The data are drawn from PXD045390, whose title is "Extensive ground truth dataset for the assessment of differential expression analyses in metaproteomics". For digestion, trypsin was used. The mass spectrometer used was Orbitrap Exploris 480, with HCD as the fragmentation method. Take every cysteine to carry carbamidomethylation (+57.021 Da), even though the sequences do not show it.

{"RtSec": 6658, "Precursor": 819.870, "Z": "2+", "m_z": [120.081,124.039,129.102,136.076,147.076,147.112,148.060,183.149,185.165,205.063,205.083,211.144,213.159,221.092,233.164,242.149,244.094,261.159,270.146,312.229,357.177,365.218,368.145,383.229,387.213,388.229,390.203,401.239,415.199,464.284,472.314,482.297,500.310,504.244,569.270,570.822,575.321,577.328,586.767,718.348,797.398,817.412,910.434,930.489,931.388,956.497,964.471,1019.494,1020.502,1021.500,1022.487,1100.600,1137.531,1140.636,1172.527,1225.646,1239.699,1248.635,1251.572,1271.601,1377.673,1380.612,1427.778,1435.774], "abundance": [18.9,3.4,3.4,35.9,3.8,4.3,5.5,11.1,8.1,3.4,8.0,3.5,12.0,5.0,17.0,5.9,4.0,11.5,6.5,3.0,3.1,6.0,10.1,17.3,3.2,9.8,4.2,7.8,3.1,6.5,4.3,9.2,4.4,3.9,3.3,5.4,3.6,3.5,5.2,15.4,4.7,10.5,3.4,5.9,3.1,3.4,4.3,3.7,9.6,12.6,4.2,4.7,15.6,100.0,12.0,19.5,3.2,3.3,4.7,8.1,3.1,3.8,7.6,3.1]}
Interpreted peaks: 148.060 -> y1, 205.083 -> y2, 368.145 -> y3, 242.149 -> b2, 357.177 -> b3, 910.434 -> b7, 1172.527 -> b9, 586.767 -> b9^2, 1271.601 -> b10, 120.081 -> immonium F, 136.076 -> immonium Y
Best hit: IQDKYFDFDVYGE, 99%
Modifications: none | Formula: C77H103N15O25 | Calculated mass: 1637.7250 Da | Share of listed intensity explained: 21% | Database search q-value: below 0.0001 | Order not fixed by the main ion series: I1-Q2, K4-D7, F8-D9
Further peaks fit a co-eluting peptide: FLENLGSWNPM(+15.99)LAK [z=2] - 147.112 -> y1, 261.159 -> b2, 390.203 -> b3, 504.244 -> b4, 575.321 -> y5, 1019.494 -> y9